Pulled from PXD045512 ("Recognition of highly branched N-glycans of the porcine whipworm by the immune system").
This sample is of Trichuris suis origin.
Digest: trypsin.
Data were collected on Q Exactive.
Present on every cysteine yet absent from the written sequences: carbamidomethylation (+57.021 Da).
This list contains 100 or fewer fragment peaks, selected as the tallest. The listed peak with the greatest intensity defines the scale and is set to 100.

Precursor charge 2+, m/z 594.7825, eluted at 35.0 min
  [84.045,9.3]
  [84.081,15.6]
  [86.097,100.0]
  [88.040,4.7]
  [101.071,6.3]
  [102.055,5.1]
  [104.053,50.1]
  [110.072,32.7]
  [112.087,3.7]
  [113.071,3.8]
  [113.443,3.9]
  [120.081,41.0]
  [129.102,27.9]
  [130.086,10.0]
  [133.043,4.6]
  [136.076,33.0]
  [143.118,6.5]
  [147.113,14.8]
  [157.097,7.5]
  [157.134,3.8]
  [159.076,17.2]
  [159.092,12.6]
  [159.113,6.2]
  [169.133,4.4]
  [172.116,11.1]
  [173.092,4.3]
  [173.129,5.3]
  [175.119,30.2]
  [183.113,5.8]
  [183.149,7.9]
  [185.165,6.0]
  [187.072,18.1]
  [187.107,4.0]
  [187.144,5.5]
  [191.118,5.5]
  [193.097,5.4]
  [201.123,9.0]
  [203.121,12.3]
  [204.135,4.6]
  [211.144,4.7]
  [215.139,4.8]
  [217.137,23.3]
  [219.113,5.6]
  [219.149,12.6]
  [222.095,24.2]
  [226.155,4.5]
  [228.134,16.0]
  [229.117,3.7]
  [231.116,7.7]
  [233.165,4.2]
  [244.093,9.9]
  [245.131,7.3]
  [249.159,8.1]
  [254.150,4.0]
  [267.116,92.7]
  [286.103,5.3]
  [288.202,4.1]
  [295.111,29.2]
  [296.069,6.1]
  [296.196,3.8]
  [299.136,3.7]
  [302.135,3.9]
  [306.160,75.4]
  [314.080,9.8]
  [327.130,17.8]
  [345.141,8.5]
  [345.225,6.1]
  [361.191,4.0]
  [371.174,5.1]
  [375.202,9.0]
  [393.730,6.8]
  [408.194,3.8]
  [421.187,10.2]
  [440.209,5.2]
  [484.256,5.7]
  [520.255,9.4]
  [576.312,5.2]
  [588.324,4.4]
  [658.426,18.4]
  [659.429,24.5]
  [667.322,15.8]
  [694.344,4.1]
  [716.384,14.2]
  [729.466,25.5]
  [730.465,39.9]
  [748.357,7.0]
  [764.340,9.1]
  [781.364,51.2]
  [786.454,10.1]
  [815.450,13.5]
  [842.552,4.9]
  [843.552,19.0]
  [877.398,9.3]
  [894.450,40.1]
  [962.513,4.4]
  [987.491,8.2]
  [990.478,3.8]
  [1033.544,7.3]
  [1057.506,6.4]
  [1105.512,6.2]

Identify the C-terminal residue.
Arginine, written R.

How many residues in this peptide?
It contains 9 residues.

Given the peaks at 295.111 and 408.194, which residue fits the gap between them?
Between the peaks lies a gap of 113.083, matching leucine or isoleucine (L/I), for which the residue mass is 113.084.

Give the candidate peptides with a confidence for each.
MYINFVDMR
Probability correct: 99%

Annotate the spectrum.
86.097 imm. L/I, 267.116 a_2, 306.160 y_2, 781.364 y_6, 104.053 imm. M, 120.081 imm. F, 894.450 y_7, 136.076 imm. Y, 175.119 y_1, 295.111 b_2, 228.134 int IN, 667.322 y_5, 421.187 y_3, 520.255 y_4, 764.340 y_6-NH3, 375.202 int INF, 1057.506 y_8, 88.040 imm. D, 408.194 b_3, 112.087 imm. R-NH3
Another precursor seems to contribute: DAGTIAGLTVLR (2+), giving 187.072 b_2, 244.093 b_3, 288.202 y_2, 345.141 b_4, 658.426 y_6, 729.466 y_7, 842.552 y_8